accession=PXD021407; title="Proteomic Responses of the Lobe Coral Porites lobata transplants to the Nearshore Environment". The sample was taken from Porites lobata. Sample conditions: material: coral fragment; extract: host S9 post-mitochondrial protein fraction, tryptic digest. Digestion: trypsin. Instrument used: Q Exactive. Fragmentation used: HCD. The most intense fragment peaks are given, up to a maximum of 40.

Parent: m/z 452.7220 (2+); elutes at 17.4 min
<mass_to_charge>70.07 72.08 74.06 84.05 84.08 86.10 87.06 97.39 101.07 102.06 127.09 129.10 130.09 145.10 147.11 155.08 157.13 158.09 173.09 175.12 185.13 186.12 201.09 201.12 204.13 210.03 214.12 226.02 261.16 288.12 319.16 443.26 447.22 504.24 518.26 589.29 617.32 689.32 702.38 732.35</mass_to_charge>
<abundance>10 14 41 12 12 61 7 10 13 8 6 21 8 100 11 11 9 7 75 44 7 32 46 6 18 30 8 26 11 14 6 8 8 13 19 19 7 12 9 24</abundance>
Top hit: TADINADGK
Assignment confidence: 0.99
PTMs: none
Formula: C36H61N11O16
Precursor mass error: -0.4 ppm
Intensity explained: 57%
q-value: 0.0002
From protein: EF-hand domain-containing protein (PLOB_00004413, A0ABN8QCI7)
Position in protein: 174-182
Ions assigned:
147.11 → y(1)
204.13 → y(2)
319.16 → y(3)
504.24 → y(5)
617.32 → y(6)
732.35 → y(7)
173.09 → b(2)
288.12 → b(3)
129.10 → y(1)-H2O
130.09 → y(1)-NH3
186.12 → y(2)-H2O
155.08 → b(2)-H2O
74.06 → a(1)
145.10 → a(2)
84.08 → imm. K-NH3
86.10 → imm. L/I
87.06 → imm. N